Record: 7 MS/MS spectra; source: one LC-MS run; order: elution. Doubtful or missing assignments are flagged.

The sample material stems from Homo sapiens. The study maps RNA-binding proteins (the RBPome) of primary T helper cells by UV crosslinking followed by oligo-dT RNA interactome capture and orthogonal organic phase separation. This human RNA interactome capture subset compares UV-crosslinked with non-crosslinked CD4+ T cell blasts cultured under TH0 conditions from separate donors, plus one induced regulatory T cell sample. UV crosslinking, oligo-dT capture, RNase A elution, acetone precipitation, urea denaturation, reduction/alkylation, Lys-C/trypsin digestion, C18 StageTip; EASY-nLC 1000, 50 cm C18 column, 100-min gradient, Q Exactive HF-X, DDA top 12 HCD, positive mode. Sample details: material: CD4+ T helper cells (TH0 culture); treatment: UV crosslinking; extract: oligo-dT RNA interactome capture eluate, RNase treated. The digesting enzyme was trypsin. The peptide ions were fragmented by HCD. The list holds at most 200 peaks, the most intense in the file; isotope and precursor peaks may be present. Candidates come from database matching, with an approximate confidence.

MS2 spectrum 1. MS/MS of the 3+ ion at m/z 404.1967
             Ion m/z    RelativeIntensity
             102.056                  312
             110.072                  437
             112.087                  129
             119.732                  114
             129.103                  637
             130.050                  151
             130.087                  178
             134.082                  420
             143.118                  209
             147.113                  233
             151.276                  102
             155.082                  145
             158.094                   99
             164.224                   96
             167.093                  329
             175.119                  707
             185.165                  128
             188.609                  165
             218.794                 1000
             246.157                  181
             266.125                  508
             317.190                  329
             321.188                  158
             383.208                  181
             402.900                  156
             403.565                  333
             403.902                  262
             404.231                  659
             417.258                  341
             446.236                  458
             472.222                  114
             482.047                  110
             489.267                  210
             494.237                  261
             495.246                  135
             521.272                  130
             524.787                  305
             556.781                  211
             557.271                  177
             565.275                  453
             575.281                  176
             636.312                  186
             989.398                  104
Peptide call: (cam)-AHVEAAEEAAR
Confidence: 35%
Alternatives: AH(cam)VEAAEEAAR [35%]; anything else [30%]
These differ only in where the modification sits.
Neutral mass: 1209.568 Da
What each peak is, assuming the first:
102.056	immonium E
110.072	immonium H
112.087	immonium R-NH3
158.094	y1-NH3+
175.119	y1+
246.157	y2+
266.125	b2+
317.190	y3+
446.236	y4+
494.237	b4+
557.271	y5-H2O+
565.275	b5+
575.281	y5+
636.312	b6+

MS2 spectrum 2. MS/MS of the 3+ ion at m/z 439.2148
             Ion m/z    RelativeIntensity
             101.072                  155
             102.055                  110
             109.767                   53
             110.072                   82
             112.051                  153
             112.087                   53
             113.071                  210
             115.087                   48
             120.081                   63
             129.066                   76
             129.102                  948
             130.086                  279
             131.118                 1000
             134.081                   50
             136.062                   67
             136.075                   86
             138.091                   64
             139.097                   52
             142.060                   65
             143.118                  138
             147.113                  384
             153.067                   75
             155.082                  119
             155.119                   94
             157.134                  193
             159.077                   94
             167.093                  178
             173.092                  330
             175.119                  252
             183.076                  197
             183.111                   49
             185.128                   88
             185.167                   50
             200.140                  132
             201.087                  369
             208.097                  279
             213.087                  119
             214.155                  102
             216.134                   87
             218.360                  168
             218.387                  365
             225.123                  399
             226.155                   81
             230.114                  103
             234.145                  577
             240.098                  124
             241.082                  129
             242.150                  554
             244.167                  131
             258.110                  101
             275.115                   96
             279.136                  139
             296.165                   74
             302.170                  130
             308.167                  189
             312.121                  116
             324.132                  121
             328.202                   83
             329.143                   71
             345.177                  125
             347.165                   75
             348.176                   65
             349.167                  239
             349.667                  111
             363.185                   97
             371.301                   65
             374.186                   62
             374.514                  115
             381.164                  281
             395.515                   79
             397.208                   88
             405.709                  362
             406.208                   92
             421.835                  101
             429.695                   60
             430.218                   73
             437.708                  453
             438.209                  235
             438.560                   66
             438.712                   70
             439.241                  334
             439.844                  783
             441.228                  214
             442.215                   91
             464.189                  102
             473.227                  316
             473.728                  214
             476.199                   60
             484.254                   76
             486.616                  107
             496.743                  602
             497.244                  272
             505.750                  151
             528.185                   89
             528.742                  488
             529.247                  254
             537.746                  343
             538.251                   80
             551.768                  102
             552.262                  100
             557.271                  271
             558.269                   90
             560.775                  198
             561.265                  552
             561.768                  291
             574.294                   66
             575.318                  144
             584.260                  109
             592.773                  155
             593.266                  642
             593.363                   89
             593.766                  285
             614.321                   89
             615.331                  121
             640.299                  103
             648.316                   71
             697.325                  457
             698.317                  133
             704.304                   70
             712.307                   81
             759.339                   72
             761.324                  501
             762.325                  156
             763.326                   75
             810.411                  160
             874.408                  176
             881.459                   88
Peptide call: LQEALGM(ox)H(cam)ESK
Confidence: 75%
Alternatives: anything else [25%]
Neutral mass: 1314.623 Da
What each peak is:
101.072	immonium Q
102.055	immonium E
110.072	immonium H
129.102	y1-H2O+
130.086	y1-NH3+
147.113	y1+
173.092	y3-H2O++
214.155	a2+
216.134	y2-H2O+
225.123	b2-NH3+
234.145	y2+
242.150	b2+
279.136	y4++
329.143	internal-QEA
345.177	y3-H2O+
349.167	y6-CH4SO++
349.667	y6-CH4SO++ 13C
363.185	y3+
381.164	y6++
441.228	y8-CH4SO++
473.227	y8++
473.728	y8++ 13C
505.750	y9-CH4SO++
528.185	internal-GM(ox)H(cam)E
528.742	y9-H2O++
529.247	y9-H2O++ 13C
537.746	y9++
538.251	y9++ 13C
557.271	y4+
558.269	y4+ 13C
592.773	y10-H2O++
593.266	y10-NH3++
593.766	y10-NH3++ 13C
697.325	y6-CH4SO+
704.304	y5+
761.324	y6+
762.325	y6+ 13C
763.326	y6+ 13C2
810.411	y7-CH4SO+
874.408	y7+

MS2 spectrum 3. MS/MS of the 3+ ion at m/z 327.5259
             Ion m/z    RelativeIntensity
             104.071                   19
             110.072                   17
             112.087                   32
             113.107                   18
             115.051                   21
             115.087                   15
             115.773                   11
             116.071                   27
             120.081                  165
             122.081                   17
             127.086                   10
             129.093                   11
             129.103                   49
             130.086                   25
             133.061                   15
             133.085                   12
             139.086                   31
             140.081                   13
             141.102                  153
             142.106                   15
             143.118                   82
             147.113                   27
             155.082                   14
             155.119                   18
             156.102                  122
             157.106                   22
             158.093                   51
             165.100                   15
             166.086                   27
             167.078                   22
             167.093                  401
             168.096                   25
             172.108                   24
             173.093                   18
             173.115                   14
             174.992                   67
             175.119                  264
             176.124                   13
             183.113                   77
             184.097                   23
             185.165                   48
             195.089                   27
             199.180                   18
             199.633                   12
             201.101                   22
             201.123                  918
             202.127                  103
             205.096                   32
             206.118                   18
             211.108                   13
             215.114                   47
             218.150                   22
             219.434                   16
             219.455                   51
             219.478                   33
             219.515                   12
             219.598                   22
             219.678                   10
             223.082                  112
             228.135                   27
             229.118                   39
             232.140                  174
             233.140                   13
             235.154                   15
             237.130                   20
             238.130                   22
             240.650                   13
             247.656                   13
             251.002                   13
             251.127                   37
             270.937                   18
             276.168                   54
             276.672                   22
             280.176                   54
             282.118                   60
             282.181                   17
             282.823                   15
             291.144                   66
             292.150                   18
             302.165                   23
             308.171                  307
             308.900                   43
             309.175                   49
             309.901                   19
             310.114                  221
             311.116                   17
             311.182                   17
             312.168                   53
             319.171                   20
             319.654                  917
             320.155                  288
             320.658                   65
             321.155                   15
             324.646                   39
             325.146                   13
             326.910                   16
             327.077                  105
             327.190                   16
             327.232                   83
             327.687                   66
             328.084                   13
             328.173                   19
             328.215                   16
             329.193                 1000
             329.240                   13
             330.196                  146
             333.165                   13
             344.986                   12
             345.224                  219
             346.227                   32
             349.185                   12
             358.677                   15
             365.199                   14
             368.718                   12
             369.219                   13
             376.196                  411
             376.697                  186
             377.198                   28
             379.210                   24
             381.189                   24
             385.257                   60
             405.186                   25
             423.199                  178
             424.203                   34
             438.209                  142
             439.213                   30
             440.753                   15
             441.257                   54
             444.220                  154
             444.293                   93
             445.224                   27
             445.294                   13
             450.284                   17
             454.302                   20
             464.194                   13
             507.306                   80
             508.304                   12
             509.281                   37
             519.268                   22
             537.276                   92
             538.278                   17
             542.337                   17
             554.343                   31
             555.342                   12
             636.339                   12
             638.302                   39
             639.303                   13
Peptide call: H(cam)SVGVVIGR
Confidence: 75%
Alternatives: (cam)-HSVGVVIGR [15%]
These differ only in where the modification sits.
Neutral mass: 979.556 Da
What each peak is, assuming the first:
110.072	immonium H
112.087	immonium R-NH3
158.093	y1-NH3+
167.093	a1+
168.096	a1+ 13C
173.115	y3++
175.119	y1+
176.124	y1+ 13C
215.114	y2-NH3+
232.140	y2+
282.118	b2+
345.224	y3+
346.227	y3+ 13C
381.189	b3+
438.209	b4+
439.213	b4+ 13C
444.293	y4+
445.294	y4+ 13C
509.281	a5+
519.268	b5-H2O+
537.276	b5+
538.278	b5+ 13C

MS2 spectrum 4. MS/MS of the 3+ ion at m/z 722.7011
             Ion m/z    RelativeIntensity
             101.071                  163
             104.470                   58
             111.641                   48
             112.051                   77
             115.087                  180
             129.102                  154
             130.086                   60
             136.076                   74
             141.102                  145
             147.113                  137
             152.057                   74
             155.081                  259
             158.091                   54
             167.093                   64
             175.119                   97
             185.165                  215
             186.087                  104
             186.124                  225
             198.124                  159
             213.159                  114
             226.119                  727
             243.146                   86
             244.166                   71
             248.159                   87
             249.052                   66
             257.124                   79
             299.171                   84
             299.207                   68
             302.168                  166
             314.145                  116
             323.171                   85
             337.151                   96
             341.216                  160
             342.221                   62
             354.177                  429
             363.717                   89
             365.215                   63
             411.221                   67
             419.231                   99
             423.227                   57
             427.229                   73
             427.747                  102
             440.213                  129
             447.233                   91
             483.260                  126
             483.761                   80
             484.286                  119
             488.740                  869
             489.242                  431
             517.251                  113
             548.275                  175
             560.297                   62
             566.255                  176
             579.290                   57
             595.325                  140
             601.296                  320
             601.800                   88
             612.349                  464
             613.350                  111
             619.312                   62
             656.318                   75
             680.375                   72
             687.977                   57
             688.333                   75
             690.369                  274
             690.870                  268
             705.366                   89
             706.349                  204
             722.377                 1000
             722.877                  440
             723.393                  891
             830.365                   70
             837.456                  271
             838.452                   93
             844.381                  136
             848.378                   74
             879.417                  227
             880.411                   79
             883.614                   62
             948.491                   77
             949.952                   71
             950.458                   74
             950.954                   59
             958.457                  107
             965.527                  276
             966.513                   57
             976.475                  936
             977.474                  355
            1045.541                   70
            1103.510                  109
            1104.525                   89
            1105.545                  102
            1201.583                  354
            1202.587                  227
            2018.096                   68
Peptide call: (cam)-KIGQQPQQPGAPPQQDYTK
Confidence: 75%
Alternatives: K(cam)IGQQPQQPGAPPQQDYTK [10%]
These differ only in where the modification sits.
Neutral mass: 2165.081 Da
What each peak is, assuming the first:
101.071	immonium Q
129.102	y1-H2O+
130.086	y1-NH3+
136.076	immonium Y
141.102	b2-H2O++
147.113	y1+
155.081	internal-PG
158.091	internal-GQ-CO
186.087	internal-GQ
186.124	b1+
198.124	internal-QP-CO
226.119	internal-QP
248.159	y2+
257.124	internal-QQ
299.171	internal-IGQ
299.207	b2+
314.145	internal-GQQ
323.171	internal-PPQ
354.177	internal-QQP
411.221	y3+
419.231	b7++
427.229	internal-IGQQ
440.213	y7++
483.260	b8++
483.761	b8++ 13C
484.286	b4+
488.740	y8++
489.242	y8++ 13C
560.297	b10++
566.255	internal-PPQQD
579.290	internal-PQQPGA
595.325	b5-NH3+
601.296	y11++
601.800	y11++ 13C
612.349	b5+
613.350	b5+ 13C
656.318	y12-H2O++
837.456	b7+
838.452	b7+ 13C
879.417	y7+
948.491	b8-NH3+
958.457	y8-H2O+
976.475	y8+
977.474	y8+ 13C
1045.541	b9-NH3+
1201.583	y11+
1202.587	y11+ 13C

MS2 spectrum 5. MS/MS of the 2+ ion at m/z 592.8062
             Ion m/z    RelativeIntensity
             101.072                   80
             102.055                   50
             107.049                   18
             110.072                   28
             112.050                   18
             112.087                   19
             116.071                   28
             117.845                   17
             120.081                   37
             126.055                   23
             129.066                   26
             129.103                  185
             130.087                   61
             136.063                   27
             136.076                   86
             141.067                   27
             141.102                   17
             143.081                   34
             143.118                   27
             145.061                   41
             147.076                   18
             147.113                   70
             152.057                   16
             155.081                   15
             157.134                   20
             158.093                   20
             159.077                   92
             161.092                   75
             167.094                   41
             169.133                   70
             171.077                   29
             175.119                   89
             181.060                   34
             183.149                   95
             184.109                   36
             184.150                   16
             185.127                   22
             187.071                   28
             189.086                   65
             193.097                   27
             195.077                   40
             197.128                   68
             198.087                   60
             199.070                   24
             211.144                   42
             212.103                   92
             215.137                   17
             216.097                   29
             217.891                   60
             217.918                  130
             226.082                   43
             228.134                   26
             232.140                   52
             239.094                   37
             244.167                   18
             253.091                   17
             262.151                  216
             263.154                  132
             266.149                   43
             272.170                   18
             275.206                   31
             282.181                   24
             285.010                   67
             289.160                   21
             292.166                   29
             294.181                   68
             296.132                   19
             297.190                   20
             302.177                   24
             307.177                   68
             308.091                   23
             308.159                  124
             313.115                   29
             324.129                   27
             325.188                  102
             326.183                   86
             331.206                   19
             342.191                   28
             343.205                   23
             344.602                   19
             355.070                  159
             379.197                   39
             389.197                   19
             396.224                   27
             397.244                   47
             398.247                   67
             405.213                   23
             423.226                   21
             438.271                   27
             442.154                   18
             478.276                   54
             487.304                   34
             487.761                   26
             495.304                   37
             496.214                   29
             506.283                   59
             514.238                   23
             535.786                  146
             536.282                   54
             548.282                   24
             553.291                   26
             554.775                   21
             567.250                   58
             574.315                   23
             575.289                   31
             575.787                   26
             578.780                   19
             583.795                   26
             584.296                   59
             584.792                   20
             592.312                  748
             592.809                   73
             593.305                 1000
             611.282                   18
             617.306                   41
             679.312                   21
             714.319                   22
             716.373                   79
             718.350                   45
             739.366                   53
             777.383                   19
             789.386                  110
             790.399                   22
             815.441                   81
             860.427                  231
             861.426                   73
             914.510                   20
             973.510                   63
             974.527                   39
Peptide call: NPLAATH(cam)EFK
Confidence: 75%
Alternatives: anything else [25%]
Neutral mass: 1183.598 Da
What each peak is:
102.055	immonium E
110.072	immonium H
120.081	immonium F
129.103	y1-H2O+
130.087	y1-NH3+
147.113	y1+
184.109	a2+
195.077	b2-NH3+
212.103	b2+
282.181	internal-PLA
294.181	y2+
297.190	a3+
307.177	b3-H2O+
308.159	b3-NH3+
325.188	b3+
379.197	b4-NH3+
396.224	b4+
405.213	y3-H2O+
423.226	y3+
496.214	internal-ATH(cam)E
535.786	y9++
583.795	prec-H2O++
584.296	prec-NH3++
592.809	prec++
617.306	y4+
718.350	y5+
789.386	y6+
860.427	y7+
861.426	y7+ 13C
973.510	y8+

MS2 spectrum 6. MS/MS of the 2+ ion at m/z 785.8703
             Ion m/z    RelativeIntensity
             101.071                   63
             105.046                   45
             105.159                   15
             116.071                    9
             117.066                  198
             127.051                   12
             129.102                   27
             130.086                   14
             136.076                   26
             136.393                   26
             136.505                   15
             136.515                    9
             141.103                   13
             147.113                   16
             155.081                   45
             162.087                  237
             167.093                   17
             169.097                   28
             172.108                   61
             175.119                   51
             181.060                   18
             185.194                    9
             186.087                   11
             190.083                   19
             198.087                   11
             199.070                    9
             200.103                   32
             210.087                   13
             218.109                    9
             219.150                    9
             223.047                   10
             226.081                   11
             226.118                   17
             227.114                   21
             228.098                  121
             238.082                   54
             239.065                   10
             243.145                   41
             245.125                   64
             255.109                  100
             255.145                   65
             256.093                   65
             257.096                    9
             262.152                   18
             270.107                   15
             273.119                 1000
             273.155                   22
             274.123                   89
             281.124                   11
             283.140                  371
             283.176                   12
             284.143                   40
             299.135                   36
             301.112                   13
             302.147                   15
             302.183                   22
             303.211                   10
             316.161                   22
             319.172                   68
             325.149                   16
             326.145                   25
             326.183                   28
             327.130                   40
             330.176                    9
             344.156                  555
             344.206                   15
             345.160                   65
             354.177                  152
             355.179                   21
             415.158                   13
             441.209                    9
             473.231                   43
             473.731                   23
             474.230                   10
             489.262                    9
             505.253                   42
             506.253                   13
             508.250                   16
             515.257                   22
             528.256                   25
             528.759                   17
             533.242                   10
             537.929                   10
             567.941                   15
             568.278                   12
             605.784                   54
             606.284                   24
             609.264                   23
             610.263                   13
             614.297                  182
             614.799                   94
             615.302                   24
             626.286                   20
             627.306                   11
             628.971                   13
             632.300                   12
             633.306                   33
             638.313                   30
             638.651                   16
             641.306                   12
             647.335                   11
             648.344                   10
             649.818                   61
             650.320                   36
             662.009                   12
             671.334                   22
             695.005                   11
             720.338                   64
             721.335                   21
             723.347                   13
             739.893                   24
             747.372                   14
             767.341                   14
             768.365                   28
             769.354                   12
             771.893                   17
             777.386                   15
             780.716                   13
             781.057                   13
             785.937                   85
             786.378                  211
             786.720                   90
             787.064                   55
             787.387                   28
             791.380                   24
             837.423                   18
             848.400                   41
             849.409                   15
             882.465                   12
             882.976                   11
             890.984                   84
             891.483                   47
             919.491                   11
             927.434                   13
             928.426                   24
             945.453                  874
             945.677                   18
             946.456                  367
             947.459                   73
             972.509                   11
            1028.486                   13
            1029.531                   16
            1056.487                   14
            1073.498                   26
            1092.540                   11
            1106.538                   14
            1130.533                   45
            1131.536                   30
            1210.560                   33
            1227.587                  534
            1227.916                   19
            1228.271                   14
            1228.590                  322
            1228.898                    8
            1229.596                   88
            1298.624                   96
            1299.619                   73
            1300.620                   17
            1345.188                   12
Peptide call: (cam)-SQAPGQPGASQWGSR
Confidence: 65%
Alternatives: anything else [35%]
Neutral mass: 1569.726 Da
What each peak is:
101.071	immonium Q
117.066	a1+
141.103	internal-AP-CO
155.081	internal-PG
169.097	internal-AP
172.108	internal-QA-CO
175.119	y1+
186.087	internal-GQ
200.103	internal-QA
226.118	internal-QP
245.125	a2+
255.109	b2-H2O+
256.093	b2-NH3+
257.096	b2-NH3+ 13C
262.152	y2+
273.119	b2+
274.123	b2+ 13C
283.140	internal-PGQ
284.143	internal-PGQ 13C
302.147	y3-NH3+
316.161	a3+
319.172	y3+
326.145	b3-H2O+
327.130	b3-NH3+
344.156	b3+
345.160	b3+ 13C
354.177	internal-QAPG
355.179	internal-QAPG 13C
441.209	b4+
473.231	y9++
473.731	y9++ 13C
474.230	y9++ 13C2
505.253	y4+
506.253	y4+ 13C
508.250	internal-PGQPGA
528.256	y10-H2O++
528.759	y10-H2O++ 13C
605.784	y12-NH3++
606.284	y12-NH3++ 13C
609.264	b6-NH3+
610.263	b6-NH3+ 13C
614.297	y12++
614.799	y12++ 13C
615.302	y12++ 13C2
626.286	b6+
633.306	y5+
641.306	y13-NH3++
649.818	y13++
650.320	y13++ 13C
720.338	y6+
721.335	y6+ 13C
723.347	b7+
791.380	y7+
848.400	y8+
849.409	y8+ 13C
927.434	y9-H2O+
928.426	y9-NH3+
945.453	y9+
946.456	y9+ 13C
947.459	y9+ 13C2
1056.487	y10-NH3+
1130.533	y11+
1131.536	y11+ 13C
1210.560	y12-NH3+
1227.587	y12+
1228.590	y12+ 13C
1229.596	y12+ 13C2
1298.624	y13+
1299.619	y13+ 13C
1300.620	y13+ 13C2

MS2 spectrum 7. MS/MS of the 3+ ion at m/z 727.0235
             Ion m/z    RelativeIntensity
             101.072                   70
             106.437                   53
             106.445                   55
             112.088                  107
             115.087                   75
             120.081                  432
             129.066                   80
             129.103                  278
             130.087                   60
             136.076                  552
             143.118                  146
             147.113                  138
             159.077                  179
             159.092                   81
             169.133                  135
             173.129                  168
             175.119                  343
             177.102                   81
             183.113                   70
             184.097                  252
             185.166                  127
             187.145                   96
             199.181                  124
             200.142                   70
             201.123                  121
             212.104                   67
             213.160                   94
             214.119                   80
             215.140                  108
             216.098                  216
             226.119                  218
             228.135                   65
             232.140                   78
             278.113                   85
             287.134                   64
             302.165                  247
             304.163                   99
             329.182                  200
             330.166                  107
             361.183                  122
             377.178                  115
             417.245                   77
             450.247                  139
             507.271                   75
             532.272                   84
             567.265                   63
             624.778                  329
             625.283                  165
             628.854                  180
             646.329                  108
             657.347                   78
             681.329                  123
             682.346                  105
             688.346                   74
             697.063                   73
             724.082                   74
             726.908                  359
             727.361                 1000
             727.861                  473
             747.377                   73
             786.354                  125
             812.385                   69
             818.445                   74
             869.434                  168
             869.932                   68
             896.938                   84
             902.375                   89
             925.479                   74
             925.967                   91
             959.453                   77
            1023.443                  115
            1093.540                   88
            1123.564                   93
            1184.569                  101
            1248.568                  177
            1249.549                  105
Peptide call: TNLIVNYLPQN(deam)M(ox)TQDELR
Confidence: 45%
Alternatives: TNLIVNYLPQNM(ox)TQ(deam)DELR [10%]; anything else [45%]
These differ only in where the modification sits.
Neutral mass: 2178.049 Da
What each peak is, assuming the first:
101.072	immonium Q
112.088	immonium R-NH3
136.076	immonium Y
175.119	y1+
216.098	b2+
329.182	b3+
417.245	y3+
532.272	y4+
624.778	y10++
625.283	y10++ 13C
681.329	y11++
818.445	b7+
925.967	y15++
1023.443	y8+
1248.568	y10+